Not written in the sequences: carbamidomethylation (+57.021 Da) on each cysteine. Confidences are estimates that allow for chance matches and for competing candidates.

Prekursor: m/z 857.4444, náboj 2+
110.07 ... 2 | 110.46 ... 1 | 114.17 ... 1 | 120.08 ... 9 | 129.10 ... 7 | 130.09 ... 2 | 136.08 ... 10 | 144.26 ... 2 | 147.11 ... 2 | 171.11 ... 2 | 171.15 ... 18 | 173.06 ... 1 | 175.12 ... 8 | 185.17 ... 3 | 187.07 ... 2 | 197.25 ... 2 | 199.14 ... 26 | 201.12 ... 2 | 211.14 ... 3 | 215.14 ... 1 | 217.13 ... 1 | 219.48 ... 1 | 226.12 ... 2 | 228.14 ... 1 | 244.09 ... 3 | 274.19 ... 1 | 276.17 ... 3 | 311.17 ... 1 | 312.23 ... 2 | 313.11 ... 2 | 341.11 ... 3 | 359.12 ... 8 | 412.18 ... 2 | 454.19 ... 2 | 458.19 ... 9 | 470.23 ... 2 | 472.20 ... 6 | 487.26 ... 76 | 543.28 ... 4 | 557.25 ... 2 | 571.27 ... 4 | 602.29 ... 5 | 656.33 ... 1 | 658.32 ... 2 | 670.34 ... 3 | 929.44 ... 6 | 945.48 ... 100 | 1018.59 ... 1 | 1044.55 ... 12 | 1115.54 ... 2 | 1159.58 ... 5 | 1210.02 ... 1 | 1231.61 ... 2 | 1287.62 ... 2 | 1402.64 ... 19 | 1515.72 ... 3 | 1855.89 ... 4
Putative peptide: VVIN[+0.9840]GADVPFVDPNTR, 0.98
Mods: deamidation on N4
Formula: C76H120N20O25
Backbone bonds with an ion: 10 of 15
Taxon: Trypanosoma brucei
Observed mass: 1712.874 Da
Residues whose order the peaks leave open: G5-A6, P9-V11, P13-N14
Peak annotations:
| m/z | ion |
|---|---|
| 175.12 | y1 |
| 276.17 | y2 |
| 487.26 | y4 |
| 602.29 | y5 |
| 945.48 | y8 |
| 1044.55 | y9 |
| 1159.58 | y10 |
| 1287.62 | y12 |
| 199.14 | b2 |
| 312.23 | b3 |
| 670.34 | b7 |
| 470.23 | y4-NH3 |
| 171.15 | a2 |
| 173.06 | internal N[+0.9840]G |
| 187.07 | internal AD |
| 244.09 | internal N[+0.9840]GA |
| 359.12 | internal N[+0.9840]GAD |
| 120.08 | imm F |

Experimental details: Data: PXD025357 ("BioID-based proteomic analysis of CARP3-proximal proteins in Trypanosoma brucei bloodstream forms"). Sample origin: Trypanosoma brucei. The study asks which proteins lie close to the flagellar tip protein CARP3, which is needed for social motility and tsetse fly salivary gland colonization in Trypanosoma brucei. The sample: material: cells; time: bloodstream form. Digest: trypsin. Analysis was carried out on Q Exactive. Fragment peaks have been charge-reduced to 1+ wherever their charge could be determined.